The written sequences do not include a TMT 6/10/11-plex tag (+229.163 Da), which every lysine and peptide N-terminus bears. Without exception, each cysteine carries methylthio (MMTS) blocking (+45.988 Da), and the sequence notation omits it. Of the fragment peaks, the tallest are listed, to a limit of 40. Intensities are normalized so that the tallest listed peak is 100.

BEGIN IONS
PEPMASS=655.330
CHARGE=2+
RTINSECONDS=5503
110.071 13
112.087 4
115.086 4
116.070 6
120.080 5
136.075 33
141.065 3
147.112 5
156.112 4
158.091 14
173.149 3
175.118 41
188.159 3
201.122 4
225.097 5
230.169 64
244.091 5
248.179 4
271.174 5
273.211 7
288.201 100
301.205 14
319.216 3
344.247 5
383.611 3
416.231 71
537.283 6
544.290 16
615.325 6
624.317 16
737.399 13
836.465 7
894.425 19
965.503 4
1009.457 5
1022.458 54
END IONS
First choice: ADQAYEDIR
Probability correct: 99%
Formula: C53[13C]4H89N14[15N]O20; Theoretical neutral mass: 1308.6513 Da; Intensity explained: 80%; Bonds covered: 6 of 8; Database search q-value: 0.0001; Neutral mass: 1308.645 Da; Order not shown by the fragments: Y5-D7
Interpreted peaks:
  112.087 imm R-NH3
  136.075 imm Y
  158.091 y1-NH3
  175.118 y1
  230.169 intact tag
  244.091 DQ internal
  271.174 y2-NH3
  273.211 a1
  288.201 y2
  301.205 b1
  416.231 b2
  544.290 b3
  615.325 b4
  894.425 y7
  1009.457 y8
  1022.458 b7

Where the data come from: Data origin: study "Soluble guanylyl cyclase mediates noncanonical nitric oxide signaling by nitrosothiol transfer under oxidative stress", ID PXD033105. Species in the dataset: Mus musculus and Rattus norvegicus. Digest: trypsin. The peptides were measured on Q Exactive HF.